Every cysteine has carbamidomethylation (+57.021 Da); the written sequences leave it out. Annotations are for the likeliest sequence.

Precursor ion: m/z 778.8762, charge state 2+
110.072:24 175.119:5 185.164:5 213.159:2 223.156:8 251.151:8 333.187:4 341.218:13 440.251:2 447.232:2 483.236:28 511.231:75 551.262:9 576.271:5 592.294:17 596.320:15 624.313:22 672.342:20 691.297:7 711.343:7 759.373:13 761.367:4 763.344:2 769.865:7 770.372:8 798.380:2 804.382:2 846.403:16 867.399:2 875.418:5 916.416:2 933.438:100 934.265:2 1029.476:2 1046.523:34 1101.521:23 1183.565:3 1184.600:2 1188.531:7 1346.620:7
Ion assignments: 175.119 -> y1, 333.187 -> y3, 447.232 -> y4, 672.342 -> y6, 759.373 -> y7, 846.403 -> y8, 933.438 -> y9, 1046.523 -> y10, 592.294 -> y11(2+), 511.231 -> b4, 624.313 -> b5, 711.343 -> b6, 798.380 -> b7, 916.416 -> y9-NH3, 867.399 -> b8-H2O, 483.236 -> a4, 596.320 -> a5, 769.865 -> prec-H2O(2+), 223.156 -> HI-CO internal, 251.151 -> HI internal, 110.072 -> imm(H), 770.372 -> prec-H2O(2+) iso1
Peptide call: (pyro)-QYVHISSSPQNTGR
Confidence in the match: 99%
Next best: nothing close
PTMs: cyclisation to pyroglutamate on the N-terminus
Theoretical neutral mass: 1555.7379 Da
Backbone bonds with an ion: 9 of 13
From protein: Ataxin-1 (ATXN1, P54253)

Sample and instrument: Sample from Homo sapiens. Fragmentation | HCD.